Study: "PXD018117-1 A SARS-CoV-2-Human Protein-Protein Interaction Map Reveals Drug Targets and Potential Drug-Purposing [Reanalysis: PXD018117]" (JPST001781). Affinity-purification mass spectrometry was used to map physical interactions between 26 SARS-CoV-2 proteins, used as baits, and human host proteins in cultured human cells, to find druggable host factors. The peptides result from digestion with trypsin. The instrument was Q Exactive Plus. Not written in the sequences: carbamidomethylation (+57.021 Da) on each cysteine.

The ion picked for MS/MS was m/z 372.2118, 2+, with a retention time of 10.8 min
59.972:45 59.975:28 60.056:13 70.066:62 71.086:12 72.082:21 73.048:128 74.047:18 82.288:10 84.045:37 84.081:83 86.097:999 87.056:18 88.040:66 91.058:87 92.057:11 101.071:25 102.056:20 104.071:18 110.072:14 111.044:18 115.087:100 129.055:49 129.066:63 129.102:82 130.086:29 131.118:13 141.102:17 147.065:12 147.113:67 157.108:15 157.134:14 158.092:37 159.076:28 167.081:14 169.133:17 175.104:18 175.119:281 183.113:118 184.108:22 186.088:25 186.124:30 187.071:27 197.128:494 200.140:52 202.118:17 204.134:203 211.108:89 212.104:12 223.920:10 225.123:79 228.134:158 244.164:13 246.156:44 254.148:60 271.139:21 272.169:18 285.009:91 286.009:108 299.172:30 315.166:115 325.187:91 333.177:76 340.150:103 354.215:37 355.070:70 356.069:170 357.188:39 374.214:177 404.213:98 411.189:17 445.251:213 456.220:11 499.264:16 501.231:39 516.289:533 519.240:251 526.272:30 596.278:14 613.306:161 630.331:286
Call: LNAAQAR (99%)
Elemental formula: C30H54N12O10
Theoretical neutral mass: 742.4086 Da
Precursor mass error: +0.6 ppm
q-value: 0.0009
Observed mass: 742.409 Da
Fragment matches: 86.097 (Imm-L/I), 516.289 (y5), 630.331 (y6), 175.119 (y1), 445.251 (y4), 374.214 (y3), 613.306 (y6-NH3), 228.134 (b2), 211.108 (b2-NH3), 200.140 (a2), 246.156 (y2), 357.188 (y3-NH3), 158.092 (y1-NH3), 84.045 (Imm-Q-NH3), 299.172 (b3), 186.088 (NA internal), 101.071 (Imm-Q), 271.139 (AAQ internal), 87.056 (Imm-N), 499.264 (y5-NH3), 157.108 (y1-H2O)